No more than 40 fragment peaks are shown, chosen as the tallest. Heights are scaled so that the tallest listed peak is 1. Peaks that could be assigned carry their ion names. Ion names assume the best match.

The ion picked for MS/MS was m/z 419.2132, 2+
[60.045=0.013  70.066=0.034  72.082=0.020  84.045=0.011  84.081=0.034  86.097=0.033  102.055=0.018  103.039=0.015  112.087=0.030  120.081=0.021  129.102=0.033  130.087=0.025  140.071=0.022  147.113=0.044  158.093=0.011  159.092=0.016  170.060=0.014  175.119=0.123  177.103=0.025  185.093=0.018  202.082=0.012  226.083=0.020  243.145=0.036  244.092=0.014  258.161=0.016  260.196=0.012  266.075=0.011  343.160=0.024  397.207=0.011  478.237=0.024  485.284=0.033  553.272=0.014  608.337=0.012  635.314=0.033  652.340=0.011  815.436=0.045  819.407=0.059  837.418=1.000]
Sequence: no reliable match
Observed mass: 836.412 Da

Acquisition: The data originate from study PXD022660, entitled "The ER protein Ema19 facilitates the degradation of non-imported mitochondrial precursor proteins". The study's record names Chlamydomonas reinhardtii and Saccharomyces cerevisiae. Sample details: material: cell lysate; medium: full medium with 2% glucose; extract: GFP-Trap co-immunoprecipitation, on-bead tryptic digest. The digest was prepared with trypsin. The instrument used was Q Exactive HF. The peak lists were processed by MaxQuant, which moves fragments of known charge to their 1+ m/z.